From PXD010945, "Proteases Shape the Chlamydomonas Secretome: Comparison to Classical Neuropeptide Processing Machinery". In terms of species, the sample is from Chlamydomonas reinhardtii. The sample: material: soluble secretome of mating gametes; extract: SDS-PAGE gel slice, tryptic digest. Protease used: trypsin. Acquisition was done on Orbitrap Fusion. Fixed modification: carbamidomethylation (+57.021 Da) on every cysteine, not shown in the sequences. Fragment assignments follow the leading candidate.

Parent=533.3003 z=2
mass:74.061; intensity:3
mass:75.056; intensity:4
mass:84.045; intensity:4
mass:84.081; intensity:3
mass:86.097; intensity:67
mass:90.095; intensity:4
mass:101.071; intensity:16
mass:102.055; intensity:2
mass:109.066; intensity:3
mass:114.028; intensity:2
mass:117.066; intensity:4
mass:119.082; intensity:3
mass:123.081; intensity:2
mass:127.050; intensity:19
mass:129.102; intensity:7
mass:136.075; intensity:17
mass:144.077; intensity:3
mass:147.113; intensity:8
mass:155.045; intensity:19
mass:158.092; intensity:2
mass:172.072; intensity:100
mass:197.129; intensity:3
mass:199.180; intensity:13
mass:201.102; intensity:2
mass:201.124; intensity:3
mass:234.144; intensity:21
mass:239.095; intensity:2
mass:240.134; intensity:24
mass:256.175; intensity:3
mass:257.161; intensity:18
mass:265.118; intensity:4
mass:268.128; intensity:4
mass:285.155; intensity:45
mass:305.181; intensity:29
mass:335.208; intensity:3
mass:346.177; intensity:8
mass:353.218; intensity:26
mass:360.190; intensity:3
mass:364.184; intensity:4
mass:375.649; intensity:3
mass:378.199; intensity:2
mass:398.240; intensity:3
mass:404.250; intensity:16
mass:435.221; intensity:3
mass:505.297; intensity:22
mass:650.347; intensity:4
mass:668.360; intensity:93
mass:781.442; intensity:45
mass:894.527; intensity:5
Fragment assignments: 74.061 immonium T, 84.081 immonium K-NH3, 86.097 immonium L/I, 129.102 y1-H2O+, 136.075 immonium Y, 144.077 a2+, 147.113 y1+, 155.045 b2-NH3+, 172.072 b2+, 201.124 int(TV), 234.144 y2+, 257.161 a3+, 265.118 int(YT), 268.128 b3-NH3+, 285.155 b3+, 305.181 y3+, 346.177 int(YTV-H2O), 360.190 int(LYT-H2O), 364.184 int(YTV), 378.199 int(LYT), 398.240 b4+, 404.250 y4+, 435.221 int(YTVA), 505.297 y5+, 650.347 y6-H2O+, 668.360 y6+, 781.442 y7+, 894.527 y8+
Candidate peptides:
1) GNLLYTVASK (confidence 0.99)
PTMs: none
Chemical formula: C48H80N12O15
Calculated mass: 1064.5866 Da
Precursor error: -0.5 ppm
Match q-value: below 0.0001
Protein match: glutamine--tRNA ligase (CHLRE_14g614900v5, A0A2K3CXL9)
Position in protein: 56-65
Protein's organism: Chlamydomonas reinhardtii
Residues whose order the peaks leave open: G1-N2